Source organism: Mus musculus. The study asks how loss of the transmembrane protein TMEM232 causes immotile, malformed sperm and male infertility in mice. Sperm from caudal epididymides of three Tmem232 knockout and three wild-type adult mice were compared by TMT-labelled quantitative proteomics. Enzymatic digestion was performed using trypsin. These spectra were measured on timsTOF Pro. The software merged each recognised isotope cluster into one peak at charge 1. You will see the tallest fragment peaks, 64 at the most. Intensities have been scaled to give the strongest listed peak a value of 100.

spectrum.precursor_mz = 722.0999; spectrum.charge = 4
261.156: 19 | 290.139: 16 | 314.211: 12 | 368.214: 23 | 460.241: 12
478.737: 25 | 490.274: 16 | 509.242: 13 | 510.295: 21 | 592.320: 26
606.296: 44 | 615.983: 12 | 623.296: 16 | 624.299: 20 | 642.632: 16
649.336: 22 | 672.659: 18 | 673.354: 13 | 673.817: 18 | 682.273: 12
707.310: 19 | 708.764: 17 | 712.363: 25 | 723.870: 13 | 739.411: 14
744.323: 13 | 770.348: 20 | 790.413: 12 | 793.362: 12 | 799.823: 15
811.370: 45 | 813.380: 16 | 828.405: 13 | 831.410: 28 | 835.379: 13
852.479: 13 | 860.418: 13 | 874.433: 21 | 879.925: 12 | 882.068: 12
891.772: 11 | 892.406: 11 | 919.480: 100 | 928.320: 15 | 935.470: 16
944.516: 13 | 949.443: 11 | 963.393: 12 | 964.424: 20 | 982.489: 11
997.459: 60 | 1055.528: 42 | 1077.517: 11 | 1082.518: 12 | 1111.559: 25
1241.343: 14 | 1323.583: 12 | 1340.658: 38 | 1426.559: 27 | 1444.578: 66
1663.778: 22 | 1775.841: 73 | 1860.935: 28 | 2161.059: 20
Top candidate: RSQVGYHQVGVETYGGGIWSTWFDR
Probability: 0.90
Mods: none
Calculated mass: 2884.3681 Da
Mass error: +0.8 ppm
Explained intensity: 30%
Bond coverage: 9 of 24
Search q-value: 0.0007
Observed mass: 2884.370 Da
Residues the ladder does not order: R1-H7, G10-E12, T13-G15, S20-T21, W22-R25
Peaks accounted for:
478.737  b8++
623.296  y4
673.354  b6-H2O
707.310  y5-NH3
712.363  b13-H2O++
793.362  y6-H2O
811.370  y6
828.405  b7
831.410  b15++
879.925  b17-NH3++
997.459  y7
1055.528  b9
1340.658  b12
1775.841  b17